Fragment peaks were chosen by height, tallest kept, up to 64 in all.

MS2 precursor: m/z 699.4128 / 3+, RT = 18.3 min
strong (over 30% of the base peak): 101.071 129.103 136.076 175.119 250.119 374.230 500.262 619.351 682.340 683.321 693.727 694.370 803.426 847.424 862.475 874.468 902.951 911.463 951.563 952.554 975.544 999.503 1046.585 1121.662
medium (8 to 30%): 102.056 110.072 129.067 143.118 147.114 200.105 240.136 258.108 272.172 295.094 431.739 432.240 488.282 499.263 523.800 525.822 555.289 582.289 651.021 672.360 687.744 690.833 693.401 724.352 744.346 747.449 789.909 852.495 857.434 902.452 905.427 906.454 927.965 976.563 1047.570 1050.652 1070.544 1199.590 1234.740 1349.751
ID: GIVLREPSVVAIDKTTNKR
Confidence: 90%
Modifications: none
Calculated monoisotopic mass: 2095.2113 Da
Intensity explained: 35%
Backbone bonds with an ion: 8 of 18
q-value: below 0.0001
Taxon: Acididesulfobacillus acetoxydans
Measured neutral mass: 2095.217 Da
Order taken from the database: G1-S8, T15-K18
Identified fragments:
102.056 → imm. E
143.118 → a2
175.119 → y1
374.230 → y6²⁺
431.739 → y7²⁺
432.240 → y7²⁺ 13C
488.282 → y8²⁺
523.800 → y9²⁺
525.822 → b10²⁺
619.351 → y5
693.401 → precursor-H2O³⁺
693.727 → precursor-NH3³⁺
747.449 → y6
852.495 → b8
862.475 → y7
951.563 → b9
952.554 → b18-H2O²⁺
975.544 → y8
1046.585 → y9
1121.662 → b11
1234.740 → b12

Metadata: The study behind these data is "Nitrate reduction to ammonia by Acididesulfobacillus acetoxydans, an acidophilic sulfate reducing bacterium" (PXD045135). The sample is from Acididesulfobacillus acetoxydans. Sample details: strain: DSM 29876; material: cells; medium: anoxic basal medium with glycerol and yeast extract; time: mid-exponential phase; treatment: sulfate as electron acceptor (20 mM sulfate). Digestion: trypsin. Instrument: Orbitrap Exploris 480 (fragmentation by HCD).